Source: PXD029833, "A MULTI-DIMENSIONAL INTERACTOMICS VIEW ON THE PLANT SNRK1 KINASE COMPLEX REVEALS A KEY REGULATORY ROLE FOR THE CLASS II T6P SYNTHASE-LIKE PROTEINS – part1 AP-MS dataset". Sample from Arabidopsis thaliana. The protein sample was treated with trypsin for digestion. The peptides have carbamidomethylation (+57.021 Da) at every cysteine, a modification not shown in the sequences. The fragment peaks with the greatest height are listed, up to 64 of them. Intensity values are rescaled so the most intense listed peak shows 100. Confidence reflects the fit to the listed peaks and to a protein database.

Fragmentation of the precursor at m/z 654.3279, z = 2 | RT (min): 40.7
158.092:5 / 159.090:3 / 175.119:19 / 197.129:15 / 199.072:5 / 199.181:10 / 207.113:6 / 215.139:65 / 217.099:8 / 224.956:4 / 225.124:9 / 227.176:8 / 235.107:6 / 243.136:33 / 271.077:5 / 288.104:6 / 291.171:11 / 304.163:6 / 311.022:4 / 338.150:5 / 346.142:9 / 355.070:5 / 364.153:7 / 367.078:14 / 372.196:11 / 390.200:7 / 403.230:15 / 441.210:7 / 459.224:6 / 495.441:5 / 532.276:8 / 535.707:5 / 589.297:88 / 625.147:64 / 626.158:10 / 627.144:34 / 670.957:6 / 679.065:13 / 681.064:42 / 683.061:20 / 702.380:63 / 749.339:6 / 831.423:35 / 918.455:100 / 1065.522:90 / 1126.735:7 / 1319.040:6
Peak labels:
y1 175.119
y2 304.163
y3 403.230
y4 532.276
y5 589.297
y6 702.380
y7 831.423
y8 918.455
y9 1065.522
b2 243.136
b3 390.200
y1-17 158.092
b2-18 225.124
b3-18 372.196
b4-18 459.224
a2 215.139
FS-28 internal 207.113
FS-18 internal 217.099
FS internal 235.107
FSE-18 internal 346.142
FSE internal 364.153
Proposed peptide: ELFSEIGEVER
Estimated probability: 99%
PTMs: none
Precursor error: +0.6 ppm
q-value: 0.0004
Measured neutral mass: 1306.641 Da
Residues the ladder does not order: E1-L2